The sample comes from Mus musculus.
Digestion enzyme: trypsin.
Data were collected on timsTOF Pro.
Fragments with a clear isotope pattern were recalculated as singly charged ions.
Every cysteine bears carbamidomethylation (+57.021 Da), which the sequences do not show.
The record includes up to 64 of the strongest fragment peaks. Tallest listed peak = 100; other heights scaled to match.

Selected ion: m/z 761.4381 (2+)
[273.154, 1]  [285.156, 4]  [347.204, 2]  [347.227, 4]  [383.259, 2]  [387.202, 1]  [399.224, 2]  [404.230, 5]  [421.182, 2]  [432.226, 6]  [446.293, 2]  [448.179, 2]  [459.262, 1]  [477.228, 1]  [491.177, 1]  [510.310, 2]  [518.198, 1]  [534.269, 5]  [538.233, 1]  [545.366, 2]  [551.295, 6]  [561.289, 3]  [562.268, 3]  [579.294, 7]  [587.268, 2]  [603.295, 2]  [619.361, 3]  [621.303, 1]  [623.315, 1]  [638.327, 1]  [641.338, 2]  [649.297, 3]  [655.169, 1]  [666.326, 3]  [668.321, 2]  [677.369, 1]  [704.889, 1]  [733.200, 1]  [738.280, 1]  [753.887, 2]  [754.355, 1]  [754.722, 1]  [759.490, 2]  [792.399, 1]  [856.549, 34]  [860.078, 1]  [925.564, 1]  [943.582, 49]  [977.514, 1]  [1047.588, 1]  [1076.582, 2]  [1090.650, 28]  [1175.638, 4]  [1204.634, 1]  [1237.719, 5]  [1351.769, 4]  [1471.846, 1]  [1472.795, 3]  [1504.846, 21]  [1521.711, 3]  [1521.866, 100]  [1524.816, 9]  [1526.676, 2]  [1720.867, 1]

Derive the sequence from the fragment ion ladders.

The uncharged mass of the precursor at m/z 761.4381 (2+) is 1520.862 Da.

y-ion ladder, read starting at the C-terminus, from H2O plus a proton (19.018):
y 347.227: +328.209 = a gap, left open
y 446.293: +99.066 = V
y 545.366: +99.073 = V
y 759.490: +214.124 = possibly L/I + T
y 856.549: +97.059 = P
y 943.582: +87.033 = S
y 1090.650: +147.068 = F
y 1237.719: +147.069 = F
y 1351.769: +114.050 = N
From the end of the y ladder to the whole peptide (MH+): 170.10 = possibly A + V, or G + L/I

b ions: N-terminus first, starting mass one proton (1.007):
b 285.156: +284.149 = possibly Q + R
b 432.226: +147.070 = F
b 579.294: +147.068 = F
b 666.326: +87.032 = S
b 977.514: +311.188 = a gap, left open
b 1076.582: +99.068 = V
b 1175.638: +99.056 = V
Beyond the last b ion, up to the whole peptide (MH+, less water): 328.22 = a gap, left open

From these steps alone: [170.10 Da]NFFSP[214.124 Da]VV[328.209 Da].

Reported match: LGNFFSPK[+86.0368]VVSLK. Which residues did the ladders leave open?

170.10 = LG (calculated 170.106)
214.124 = K[+86.0368] (calculated 214.132)
328.209 = SLK (calculated 328.211)
Total: 1520.860 Da calculated, 1520.862 Da from the precursor.

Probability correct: 0.90
Identified fragments:
y3+ 347.227
y4+ 446.293
y5+ 545.366
y6+ 759.490
y7+ 856.549
y8+ 943.582
y9+ 1090.650
y10+ 1237.719
y10++ 619.361
y11+ 1351.769
y12++ 704.889
b3+ 285.156
b4+ 432.226
b5+ 579.294
b6+ 666.326
b8+ 977.514
b9+ 1076.582
b10+ 1175.638
y8-H2O+ 925.564
b5-H2O+ 561.289
b5-NH3+ 562.268
b6-NH3+ 649.297
a4+ 404.230
a5+ 551.295
a6+ 638.327
precursor+ 1521.866
int(SPK[+86.0368]) 399.224